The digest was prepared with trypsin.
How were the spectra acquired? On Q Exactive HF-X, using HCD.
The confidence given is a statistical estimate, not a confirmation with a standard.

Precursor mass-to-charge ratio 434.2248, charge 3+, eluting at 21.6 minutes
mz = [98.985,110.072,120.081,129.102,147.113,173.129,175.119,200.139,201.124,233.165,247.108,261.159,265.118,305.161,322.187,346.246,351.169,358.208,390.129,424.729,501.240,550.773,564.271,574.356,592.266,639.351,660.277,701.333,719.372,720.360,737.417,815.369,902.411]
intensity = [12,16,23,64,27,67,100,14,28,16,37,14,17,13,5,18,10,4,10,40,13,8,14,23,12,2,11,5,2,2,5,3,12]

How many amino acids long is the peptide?
Residue count: 12.

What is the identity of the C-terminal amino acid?
Arginine, written R.

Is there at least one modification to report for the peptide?
No modification to report.

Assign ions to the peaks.
y1 = 175.12, a2 = 173.13, b2 = 201.12, Imm-H = 110.07, y5 = 564.27, y9²⁺ = 501.24, y8 = 902.41, y6²⁺ = 351.17, y10²⁺ = 550.77, y6 = 701.33, y7 = 815.37, b7-NH3 = 720.36, b7-H2O = 719.37

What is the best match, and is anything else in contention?
SLVVSNHNSTSR, near certain

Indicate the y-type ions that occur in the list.
y1, y5, y6, y7, y8, y9 and y10.